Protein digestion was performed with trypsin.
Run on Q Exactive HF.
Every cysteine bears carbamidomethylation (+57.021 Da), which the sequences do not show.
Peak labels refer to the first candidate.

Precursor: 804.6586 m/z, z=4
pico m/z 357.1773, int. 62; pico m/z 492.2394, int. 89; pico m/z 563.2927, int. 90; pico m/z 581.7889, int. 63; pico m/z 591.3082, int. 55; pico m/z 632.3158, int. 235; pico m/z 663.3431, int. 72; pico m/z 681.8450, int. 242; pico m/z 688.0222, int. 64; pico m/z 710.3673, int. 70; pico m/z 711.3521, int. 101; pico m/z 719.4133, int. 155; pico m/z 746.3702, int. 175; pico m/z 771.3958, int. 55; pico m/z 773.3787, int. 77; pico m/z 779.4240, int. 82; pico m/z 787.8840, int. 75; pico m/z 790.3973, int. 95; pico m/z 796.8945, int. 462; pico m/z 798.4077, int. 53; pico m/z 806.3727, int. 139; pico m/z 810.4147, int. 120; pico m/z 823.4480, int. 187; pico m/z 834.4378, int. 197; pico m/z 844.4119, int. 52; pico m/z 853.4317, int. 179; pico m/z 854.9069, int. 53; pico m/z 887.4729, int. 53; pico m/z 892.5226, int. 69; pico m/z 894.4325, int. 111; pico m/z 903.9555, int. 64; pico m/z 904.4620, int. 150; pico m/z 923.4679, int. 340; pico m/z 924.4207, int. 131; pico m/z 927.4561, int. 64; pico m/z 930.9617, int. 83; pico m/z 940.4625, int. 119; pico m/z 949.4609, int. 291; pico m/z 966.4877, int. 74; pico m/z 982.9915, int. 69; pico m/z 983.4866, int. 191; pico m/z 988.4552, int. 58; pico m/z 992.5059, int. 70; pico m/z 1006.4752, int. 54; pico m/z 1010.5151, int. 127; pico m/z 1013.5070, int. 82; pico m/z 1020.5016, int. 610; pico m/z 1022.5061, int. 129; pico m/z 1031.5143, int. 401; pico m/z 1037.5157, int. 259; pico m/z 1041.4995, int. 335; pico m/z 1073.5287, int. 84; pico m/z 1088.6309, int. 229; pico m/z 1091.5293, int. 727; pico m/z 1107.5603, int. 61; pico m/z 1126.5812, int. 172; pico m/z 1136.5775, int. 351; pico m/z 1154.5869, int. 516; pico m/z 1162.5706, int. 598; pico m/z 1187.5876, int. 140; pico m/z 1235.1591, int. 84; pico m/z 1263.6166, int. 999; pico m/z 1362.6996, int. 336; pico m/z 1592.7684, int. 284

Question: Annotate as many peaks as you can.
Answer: y4 = 492.2394, y5 +V = 591.3082, y6 +K = 719.4133, y7 +D = 834.4378, y8 +D = 949.4609, y9 +A = 1020.5016, y10 +A = 1091.5293, y11 +A = 1162.5706, y11^2+ = 581.7889, y12 +T = 1263.6166, y12^2+ = 632.3158, y13 +V = 1362.6996, y13^2+ = 681.8450, y14^2+ +E = 746.3702, y15 +T = 1592.7684, y15^2+ = 796.8945, y16^2+ +L = 853.4317, y17^2+ +T = 903.9555, y19^2+ +SA = 982.9915, y20^2+ +P = 1031.5143, y20^3+ = 688.0222, y30^4+ = 790.3973, b9 = 894.4325, b10 +F = 1041.4995, b11 +L = 1154.5869, b18^2+ = 927.4561, y10-H2O = 1073.5287, y15-H2O^2+ = 787.8840, y18-NH3^2+ = 930.9617, y20-H2O^2+ = 1022.5061, b11-H2O = 1136.5775, a10 = 1013.5070, internal PSAT = 357.1773, internal PVTIHD = 663.3431

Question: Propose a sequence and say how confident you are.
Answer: GSSPVTIHDFLPSATLTEVTAAADDKVSETR [99%]